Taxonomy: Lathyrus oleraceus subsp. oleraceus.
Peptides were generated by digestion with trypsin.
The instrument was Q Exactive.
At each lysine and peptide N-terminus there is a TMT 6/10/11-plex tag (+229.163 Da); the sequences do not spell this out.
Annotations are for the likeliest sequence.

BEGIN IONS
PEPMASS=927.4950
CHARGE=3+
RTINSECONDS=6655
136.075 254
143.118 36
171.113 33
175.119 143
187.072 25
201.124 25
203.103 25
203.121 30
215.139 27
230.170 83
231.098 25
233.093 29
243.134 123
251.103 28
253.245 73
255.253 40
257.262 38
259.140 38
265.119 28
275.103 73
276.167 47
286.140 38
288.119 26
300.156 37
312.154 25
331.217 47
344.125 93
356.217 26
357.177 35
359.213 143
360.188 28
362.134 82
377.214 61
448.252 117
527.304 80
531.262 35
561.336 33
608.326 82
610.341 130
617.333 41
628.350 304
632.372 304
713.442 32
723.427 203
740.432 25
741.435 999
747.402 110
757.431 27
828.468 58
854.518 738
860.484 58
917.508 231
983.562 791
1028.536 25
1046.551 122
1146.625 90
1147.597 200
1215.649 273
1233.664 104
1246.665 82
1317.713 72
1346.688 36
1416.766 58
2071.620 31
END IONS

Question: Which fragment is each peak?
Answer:
- immonium Y, 136.075
- internal VA-28, 143.118
- internal VA, 171.113
- y1, 175.119
- internal EG, 187.072
- internal VT, 201.124
- internal TT, 203.103
- internal TL, 215.139
- tag ion, 230.170
- internal TE, 231.098
- internal YS-18, 233.093
- internal LE, 243.134
- internal YS, 251.103
- y2-17, 259.140
- y2, 276.167
- internal GID, 286.140
- internal TEG, 288.119
- internal EGI, 300.156
- a1, 331.217
- internal LLE, 356.217
- internal GIDA, 357.177
- b1, 359.213
- y3-17, 360.188
- y3, 377.214
- y4, 448.252
- b3, 527.304
- y5, 561.336
- b4-18, 610.341
- b4, 628.350
- y6, 632.372
- a5, 713.442
- b5-18, 723.427
- b5, 741.435
- y7, 747.402
- b6, 854.518
- y8, 860.484
- y9, 917.508
- b7, 983.562
- y10-18, 1028.536
- y10, 1046.551
- b8, 1146.625
- y11, 1147.597
- b9-18, 1215.649
- b9, 1233.664
- y12, 1246.665
- y13, 1317.713
- b10-18, 1346.688
- y14, 1416.766

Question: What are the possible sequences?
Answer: EPATLLEYSMVAVTEGIDAIATTR
Probability correct: 0.99

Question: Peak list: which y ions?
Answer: y1, y2, y3, y4, y5, y6, y7, y8, y9, y10, y11, y12, y13 and y14.

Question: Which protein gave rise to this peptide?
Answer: 2-isopropylmalate synthase (KIW84_066511, A0A9D5ABN5, Pisum sativum), residues 529 to 552.